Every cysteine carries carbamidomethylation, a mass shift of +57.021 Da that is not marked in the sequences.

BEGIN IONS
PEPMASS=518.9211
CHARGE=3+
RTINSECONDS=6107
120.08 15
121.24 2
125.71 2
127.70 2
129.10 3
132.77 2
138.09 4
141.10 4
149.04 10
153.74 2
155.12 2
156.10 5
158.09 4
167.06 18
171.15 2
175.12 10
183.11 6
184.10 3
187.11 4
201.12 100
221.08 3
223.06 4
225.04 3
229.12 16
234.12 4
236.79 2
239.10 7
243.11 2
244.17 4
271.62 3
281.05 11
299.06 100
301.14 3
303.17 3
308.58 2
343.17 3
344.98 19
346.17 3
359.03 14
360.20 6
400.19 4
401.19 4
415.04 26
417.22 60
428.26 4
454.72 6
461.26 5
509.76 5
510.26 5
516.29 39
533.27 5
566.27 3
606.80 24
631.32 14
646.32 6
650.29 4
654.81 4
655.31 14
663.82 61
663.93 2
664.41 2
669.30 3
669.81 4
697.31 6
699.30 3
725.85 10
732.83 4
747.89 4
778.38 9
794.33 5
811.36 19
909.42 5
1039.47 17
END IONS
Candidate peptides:
1. DLNFRMFDVGGQR - high, 99%
Chemical formula: C67H103N21O20S
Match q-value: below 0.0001
Precursor neutral mass: 1553.741 Da
Assigned peaks: 120.08 -> immonium F | 158.09 -> y1-NH3 | 175.12 -> y1 | 201.12 -> a2 | 229.12 -> b2 | 243.11 -> GGQ internal | 360.20 -> y3 | 400.19 -> y4-NH3 | 417.22 -> y4 | 516.29 -> y5 | 533.27 -> y9++ | 606.80 -> y10++ | 631.32 -> y6 | 654.81 -> y11-H2O++ | 655.31 -> y11-NH3++ | 663.82 -> y11++ | 778.38 -> y7 | 909.42 -> y8 | 1039.47 -> b8

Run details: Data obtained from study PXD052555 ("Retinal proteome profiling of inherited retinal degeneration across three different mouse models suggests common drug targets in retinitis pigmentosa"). The sample derives from Mus musculus. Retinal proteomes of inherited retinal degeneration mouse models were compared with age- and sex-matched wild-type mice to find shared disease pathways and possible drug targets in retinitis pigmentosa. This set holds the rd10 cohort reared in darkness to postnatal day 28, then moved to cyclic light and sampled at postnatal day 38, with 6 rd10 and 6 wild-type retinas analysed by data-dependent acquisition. Sample details: material: retina; genotype: wild type; health: healthy; time: postnatal day 38; setting: dark rearing to postnatal day 28, then cyclic light rearing for 9 days; sex: male. The proteins had been digested by trypsin. Peptides were fragmented with HCD and the spectra were recorded on Q Exactive.